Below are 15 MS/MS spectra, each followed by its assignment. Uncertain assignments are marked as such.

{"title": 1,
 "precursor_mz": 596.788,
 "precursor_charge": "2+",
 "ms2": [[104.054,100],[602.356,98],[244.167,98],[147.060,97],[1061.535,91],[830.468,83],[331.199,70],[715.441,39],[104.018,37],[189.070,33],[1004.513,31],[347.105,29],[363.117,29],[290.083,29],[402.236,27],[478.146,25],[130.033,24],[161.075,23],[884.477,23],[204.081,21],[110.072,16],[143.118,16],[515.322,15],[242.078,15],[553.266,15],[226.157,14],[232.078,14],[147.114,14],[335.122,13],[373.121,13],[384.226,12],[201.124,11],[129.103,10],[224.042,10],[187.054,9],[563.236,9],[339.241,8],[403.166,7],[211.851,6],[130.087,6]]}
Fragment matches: imm. M 104.054, y1-H2O 129.103, y1-NH3 130.087, y1 147.114, a2 161.075, b2 189.070, int IS 201.124, int GC[+71.0371]-CO 204.081, y2-H2O 226.157, int GC[+71.0371] 232.078, y2 244.167, int C[+71.0371]D 290.083, y3 331.199, a3 335.122, int GC[+71.0371]D 347.105, b3 363.117, y4-H2O 384.226, y4 402.236, int C[+71.0371]DI 403.166, b4 478.146, y5 515.322, y6 602.356, y7 715.441, y8 830.468, y9 1004.513, y10 1061.535
Interpretation: MGC[+71.0371]DISIASPK
Confidence: highly likely
From protein: Ornithine carbamoyltransferase (argF, P18186)

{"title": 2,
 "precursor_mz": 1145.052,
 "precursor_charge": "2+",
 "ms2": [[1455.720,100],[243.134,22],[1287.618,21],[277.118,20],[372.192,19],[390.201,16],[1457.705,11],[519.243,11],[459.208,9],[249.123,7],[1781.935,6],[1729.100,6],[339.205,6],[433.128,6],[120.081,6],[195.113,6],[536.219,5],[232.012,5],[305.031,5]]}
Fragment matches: imm. F 120.081, int LE 243.134, a2 249.123, b2 277.118, b3-H2O 372.192, b3 390.201, int LETD 459.208, b4 519.243, y11 1287.618, y13 1455.720
Interpretation: EFLETDVPAPQIEDANEMLK
Confidence: highly likely
Intensity explained: 80%
From protein: Phosphoribosylformylglycinamidine synthase subunit PurL (purL, P12042)

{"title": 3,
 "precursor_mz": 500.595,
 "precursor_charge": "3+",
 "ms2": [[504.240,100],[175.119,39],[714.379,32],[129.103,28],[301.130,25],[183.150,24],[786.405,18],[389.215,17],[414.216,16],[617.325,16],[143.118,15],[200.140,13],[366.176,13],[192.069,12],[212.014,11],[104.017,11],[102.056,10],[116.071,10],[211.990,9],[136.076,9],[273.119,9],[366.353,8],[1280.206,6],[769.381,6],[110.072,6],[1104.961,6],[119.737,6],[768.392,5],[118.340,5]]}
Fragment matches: imm. E 102.056, y1 175.119, y2-NH3 273.119, y3 389.215, y4 504.240, y5 617.325, y6 714.379, b7-H2O 768.392, b7-NH3 769.381, b7 786.405
Interpretation: KITAEENPIDVDR
Confidence: highly likely
Intensity explained: 52%
From protein: ATP-dependent helicase/nuclease subunit A (addA, P23478)

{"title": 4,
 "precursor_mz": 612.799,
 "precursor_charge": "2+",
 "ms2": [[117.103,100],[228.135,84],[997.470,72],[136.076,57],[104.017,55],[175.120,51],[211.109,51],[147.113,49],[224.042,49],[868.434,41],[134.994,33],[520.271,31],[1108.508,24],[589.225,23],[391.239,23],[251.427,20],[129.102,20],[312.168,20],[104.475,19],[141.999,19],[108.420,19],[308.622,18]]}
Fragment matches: y1-H2O 129.102, imm. Y 136.076, y1 147.113, b2-NH3 211.109, b2 228.135, y3 391.239, y7 868.434, y8 997.470, y9-NH3 1108.508
Interpretation: VQEGYQELMK
Confidence: almost certain
Intensity explained: 48%
From protein: Thymidylate kinase (tmk, P37537)

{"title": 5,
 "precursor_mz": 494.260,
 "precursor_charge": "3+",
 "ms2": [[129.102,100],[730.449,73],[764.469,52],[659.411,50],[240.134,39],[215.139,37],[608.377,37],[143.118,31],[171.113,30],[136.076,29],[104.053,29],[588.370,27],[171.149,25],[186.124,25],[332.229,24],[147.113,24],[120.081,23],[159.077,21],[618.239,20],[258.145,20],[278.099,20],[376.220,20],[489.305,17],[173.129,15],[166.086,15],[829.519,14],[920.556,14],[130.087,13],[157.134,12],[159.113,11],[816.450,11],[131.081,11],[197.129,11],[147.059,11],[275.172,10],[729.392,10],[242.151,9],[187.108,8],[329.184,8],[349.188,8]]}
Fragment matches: imm. M 104.053, y1-H2O 129.102, y1-NH3 130.087, imm. Y 136.076, y1 147.113, int TGV-H2O 240.134, int TGV 258.145, a2 278.099, y3 332.229, int YGK 349.188, int VLY 376.220, y5 608.377, b6 618.239, y7 764.469, y9 920.556
Interpretation: MC[+71.0371]GPTGVGVLYGKK
Confidence: highly likely
From protein: Cysteine desulfurase SufS (sufS, O32164)

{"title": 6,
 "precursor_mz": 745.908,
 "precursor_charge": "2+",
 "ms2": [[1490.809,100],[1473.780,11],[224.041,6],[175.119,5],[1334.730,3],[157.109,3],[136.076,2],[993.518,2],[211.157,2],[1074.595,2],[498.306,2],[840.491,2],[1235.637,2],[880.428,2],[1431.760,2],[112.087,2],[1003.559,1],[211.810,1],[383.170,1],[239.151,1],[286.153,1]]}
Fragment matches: imm. R-NH3 112.087, imm. Y 136.076, y1-H2O 157.109, y1 175.119, b2-NH3 239.151, y2-NH3 286.153, b4 498.306, b8 840.491, y8 880.428, y9 993.518, b9 1003.559, b10 1074.595, y11 1235.637, y12 1334.730, precursor 1490.809
Interpretation: RVIELSAAYANQR
Confidence: almost certain
Intensity explained: 85%
From protein: Probable acyl-CoA dehydrogenase (fadE, O32176)

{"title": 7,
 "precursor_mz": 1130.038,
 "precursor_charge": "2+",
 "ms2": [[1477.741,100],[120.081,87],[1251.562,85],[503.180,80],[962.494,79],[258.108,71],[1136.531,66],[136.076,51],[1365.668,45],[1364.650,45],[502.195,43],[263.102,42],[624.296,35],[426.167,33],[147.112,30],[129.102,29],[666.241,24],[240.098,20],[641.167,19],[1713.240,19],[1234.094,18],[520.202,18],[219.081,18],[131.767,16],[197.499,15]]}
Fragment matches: imm. F 120.081, y1-H2O 129.102, imm. Y 136.076, y1 147.112, b2-H2O 240.098, b2 258.108, int FD 263.102, int FDY 426.167, b4-H2O 502.195, b4-NH3 503.180, b4 520.202, y5 624.296, b5-NH3 666.241, y9 962.494, y10 1136.531, y11 1251.562, y12 1364.650, y13 1477.741
Interpretation: QEFDYVIIDC[+71.0371]PAGIEQGYK
Confidence: highly likely
From protein: Septum site-determining protein MinD (minD, Q01464)

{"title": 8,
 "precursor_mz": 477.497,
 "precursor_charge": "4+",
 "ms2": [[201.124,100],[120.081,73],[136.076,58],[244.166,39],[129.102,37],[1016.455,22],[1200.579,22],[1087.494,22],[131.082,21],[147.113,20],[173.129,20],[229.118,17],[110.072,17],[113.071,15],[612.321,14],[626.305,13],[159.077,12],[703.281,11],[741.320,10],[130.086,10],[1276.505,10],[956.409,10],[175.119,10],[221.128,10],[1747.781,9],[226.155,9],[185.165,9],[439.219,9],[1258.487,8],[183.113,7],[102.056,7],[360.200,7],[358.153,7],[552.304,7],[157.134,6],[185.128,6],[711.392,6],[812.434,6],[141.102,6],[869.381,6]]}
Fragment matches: imm. E 102.056, imm. H 110.072, imm. Y 136.076, y1 175.119, y5 612.321, y6 711.392, y7 812.434
Interpretation: KYPEIDSYVTVTAQHR
Confidence: highly likely
Intensity explained: 17%
From protein: UDP-N-acetylglucosamine 2-epimerase (mnaA, P39131)

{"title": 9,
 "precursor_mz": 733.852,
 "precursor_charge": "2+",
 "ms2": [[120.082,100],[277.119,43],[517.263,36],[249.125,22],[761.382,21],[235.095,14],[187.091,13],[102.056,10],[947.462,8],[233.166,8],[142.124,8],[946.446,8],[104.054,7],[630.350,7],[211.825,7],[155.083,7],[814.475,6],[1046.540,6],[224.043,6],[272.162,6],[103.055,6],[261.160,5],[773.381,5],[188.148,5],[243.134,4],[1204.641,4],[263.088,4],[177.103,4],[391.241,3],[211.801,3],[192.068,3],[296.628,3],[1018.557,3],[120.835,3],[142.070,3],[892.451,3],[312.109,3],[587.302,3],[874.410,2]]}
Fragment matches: imm. E 102.056, imm. M 104.054, imm. F 120.082, a2 235.095, b2 263.088, y5 517.263, y6 630.350, y8 814.475, y10 1018.557, y12 1204.641
Interpretation: MMGEGFAIIPSEGK
Confidence: highly likely
Intensity explained: 46%
From protein: PTS system glucosamine-specific EIICBA component (gamP, P39816)

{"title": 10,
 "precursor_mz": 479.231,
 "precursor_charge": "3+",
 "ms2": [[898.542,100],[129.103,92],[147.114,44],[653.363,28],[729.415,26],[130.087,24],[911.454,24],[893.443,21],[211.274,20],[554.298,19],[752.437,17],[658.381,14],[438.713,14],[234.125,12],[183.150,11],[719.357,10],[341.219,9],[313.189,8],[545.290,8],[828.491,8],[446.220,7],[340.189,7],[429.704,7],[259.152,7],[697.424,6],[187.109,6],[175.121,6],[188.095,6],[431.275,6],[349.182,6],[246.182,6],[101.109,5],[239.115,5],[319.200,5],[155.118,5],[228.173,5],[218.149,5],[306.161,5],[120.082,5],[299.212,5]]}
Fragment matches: y1 175.121, b3²⁺ 188.095, y2 306.161, b4 446.220, b5 545.290
Interpretation: RAM(ox)AVAQEQEMR
Confidence: highly likely
Intensity explained: 5%
From protein: Flotillin-like protein FloA (floA, P54466)

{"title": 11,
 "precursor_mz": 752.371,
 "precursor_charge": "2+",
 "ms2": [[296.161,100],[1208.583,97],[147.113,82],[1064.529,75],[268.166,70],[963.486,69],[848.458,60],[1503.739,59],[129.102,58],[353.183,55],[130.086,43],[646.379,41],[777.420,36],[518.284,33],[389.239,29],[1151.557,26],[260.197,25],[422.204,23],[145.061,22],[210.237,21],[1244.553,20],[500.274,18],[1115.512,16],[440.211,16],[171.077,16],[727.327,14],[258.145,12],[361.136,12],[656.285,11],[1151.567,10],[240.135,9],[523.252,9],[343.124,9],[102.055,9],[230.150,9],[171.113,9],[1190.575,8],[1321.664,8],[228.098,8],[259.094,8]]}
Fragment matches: imm. E 102.055, y1-H2O 129.102, y1-NH3 130.086, y1 147.113, y2 260.197, y3 389.239, b4-H2O 422.204, b4 440.211, b6 656.285, y8 848.458, y10 1064.529, b11 1115.512, b12 1244.553, precursor 1503.739
Interpretation: (pyro)-QLSQDTVVGGM(ox)EIK
Confidence: more likely than not
Next best: (pyro)-QLSQTDVVGGM(ox)EIK (less likely)

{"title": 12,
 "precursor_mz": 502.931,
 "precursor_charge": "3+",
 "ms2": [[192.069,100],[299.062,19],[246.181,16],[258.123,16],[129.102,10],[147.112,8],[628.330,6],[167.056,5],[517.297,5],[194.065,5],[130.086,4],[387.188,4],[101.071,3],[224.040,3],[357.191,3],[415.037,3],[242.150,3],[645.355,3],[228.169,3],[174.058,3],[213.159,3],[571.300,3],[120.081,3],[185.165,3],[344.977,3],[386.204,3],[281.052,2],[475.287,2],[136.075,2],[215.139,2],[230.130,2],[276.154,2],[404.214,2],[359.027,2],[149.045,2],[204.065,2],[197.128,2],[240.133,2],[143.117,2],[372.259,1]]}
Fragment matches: imm. F 120.081, y1-H2O 129.102, y1-NH3 130.086, y1 147.112, a2 185.165, b2 213.159, y2 276.154
Interpretation: IVINGTDVTGFNEK
Confidence: about even

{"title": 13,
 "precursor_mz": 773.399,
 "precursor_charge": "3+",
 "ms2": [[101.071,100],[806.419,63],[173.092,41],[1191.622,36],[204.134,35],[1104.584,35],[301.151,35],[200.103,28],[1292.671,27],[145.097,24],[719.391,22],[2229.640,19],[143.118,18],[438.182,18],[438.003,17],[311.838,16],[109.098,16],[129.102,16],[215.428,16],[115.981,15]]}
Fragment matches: imm. Q 101.071, y1-H2O 129.102, a2 145.097, b2 173.092, int AQ 200.103, y2 204.134, b3 301.151, y7 719.391, y8 806.419, y11 1104.584, y12 1191.622, y13 1292.671
Interpretation: TAQLADGAAQVTSGIQSLDSSLGK
Confidence: highly likely
Intensity explained: 77%
From protein: Uncharacterized protein YhgE (yhgE, P32399)

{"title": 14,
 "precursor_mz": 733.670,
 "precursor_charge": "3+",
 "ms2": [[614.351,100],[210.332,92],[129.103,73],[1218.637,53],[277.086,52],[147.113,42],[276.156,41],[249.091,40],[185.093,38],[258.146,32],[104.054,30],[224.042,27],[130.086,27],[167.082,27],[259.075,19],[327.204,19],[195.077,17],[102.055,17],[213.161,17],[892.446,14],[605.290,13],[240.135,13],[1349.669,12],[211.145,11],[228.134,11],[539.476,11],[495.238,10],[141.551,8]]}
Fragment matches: imm. E 102.055, imm. M 104.054, y1-H2O 129.103, y1-NH3 130.086, y1 147.113, int PAA 240.135, a2 249.091, y2-H2O 258.146, b2-H2O 259.075, y2 276.156, b2 277.086, int PTK 327.204, int PTKYD 605.290, y6 614.351, y8 892.446, y11 1218.637, y12 1349.669
Interpretation: M(ox)ETNEQTMPTKYDPAAVEK
Confidence: highly likely
Intensity explained: 69%
From protein: Valine--tRNA ligase (valS, Q05873)

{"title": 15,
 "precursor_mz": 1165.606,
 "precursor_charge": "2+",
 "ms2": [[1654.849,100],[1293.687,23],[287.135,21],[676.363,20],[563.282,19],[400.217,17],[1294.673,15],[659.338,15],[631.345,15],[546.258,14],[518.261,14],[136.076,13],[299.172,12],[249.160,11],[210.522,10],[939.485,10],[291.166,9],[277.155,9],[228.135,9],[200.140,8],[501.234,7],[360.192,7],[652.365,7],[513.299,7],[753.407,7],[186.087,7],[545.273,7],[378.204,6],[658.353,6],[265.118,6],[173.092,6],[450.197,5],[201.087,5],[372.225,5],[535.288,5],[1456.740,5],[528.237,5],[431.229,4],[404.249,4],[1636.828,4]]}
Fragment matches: imm. Y 136.076, int TA 173.092, int AN 186.087, int NI-CO 200.140, int NI 228.135, a2 249.160, int YT 265.118, b2 277.155, int TAN 287.135, y3 291.166, int ANI 299.172, b3-H2O 360.192, b3 378.204, int TANI 400.217, y4 404.249, b4-H2O 431.229, int YTAN 450.197, a5 535.288, b5-H2O 545.273, b5-NH3 546.258, b5 563.282, y6 652.365, b6-H2O 658.353, b6-NH3 659.338, b6 676.363, y7 753.407, y8 939.485, y12 1293.687, y13 1456.740, y15-H2O 1636.828, y15 1654.849
Interpretation: LYTANIPTYPSGLWTFTIGSK
Confidence: almost certain
Intensity explained: 83%
From protein: Polyamine aminopropyltransferase (speE, P70998)

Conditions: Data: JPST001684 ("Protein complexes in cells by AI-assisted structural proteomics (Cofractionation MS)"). The origin of the sample is Bacillus subtilis subsp. subtilis str. 168. The digestion used trypsin. Source instrument: Q Exactive.